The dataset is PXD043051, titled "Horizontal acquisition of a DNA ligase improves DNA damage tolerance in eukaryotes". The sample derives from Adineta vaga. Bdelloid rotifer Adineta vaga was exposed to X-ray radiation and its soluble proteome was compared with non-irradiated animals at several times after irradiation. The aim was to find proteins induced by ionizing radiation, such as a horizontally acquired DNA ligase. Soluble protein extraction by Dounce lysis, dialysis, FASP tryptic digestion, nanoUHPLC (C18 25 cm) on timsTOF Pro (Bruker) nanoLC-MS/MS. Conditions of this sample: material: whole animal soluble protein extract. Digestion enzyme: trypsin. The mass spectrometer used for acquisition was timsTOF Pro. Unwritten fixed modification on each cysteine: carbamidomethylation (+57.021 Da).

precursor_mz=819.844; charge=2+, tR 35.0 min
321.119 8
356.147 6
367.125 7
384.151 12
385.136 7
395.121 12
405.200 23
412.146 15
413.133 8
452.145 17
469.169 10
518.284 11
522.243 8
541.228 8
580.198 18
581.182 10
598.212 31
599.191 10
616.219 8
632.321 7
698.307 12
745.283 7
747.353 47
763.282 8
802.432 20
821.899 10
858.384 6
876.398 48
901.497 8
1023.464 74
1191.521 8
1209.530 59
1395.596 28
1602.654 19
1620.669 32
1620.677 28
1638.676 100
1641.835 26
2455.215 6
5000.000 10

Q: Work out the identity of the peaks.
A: 405.200 [y3]; 518.284 [y4]; 632.321 [y5]; 747.353 [y6]; 876.398 [y7]; 1023.464 [y8]; 1209.530 [y10]; 1395.596 [y12]; 698.307 [y12++]; 616.219 [b6]; 858.384 [y7-H2O]; 1191.521 [y10-H2O]; 412.146 [b4-H2O]; 413.133 [b4-NH3]; 469.169 [b5-H2O]; 598.212 [b6-H2O]; 599.191 [b6-NH3]; 745.283 [b7-H2O]; 1638.676 [parent]

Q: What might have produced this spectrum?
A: ENGEGEFEDNIEEK
Match confidence: 99%
Other possibilities: -

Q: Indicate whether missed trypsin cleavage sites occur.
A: Zero.

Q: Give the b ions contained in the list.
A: b6.

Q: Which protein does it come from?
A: Histone-binding protein RBBP4-like N-terminal domain-containing protein (EDS130_LOCUS2476, A0A813PG51, Adineta ricciae), residues 6 to 19 (other genes whose proteins hold it: 2).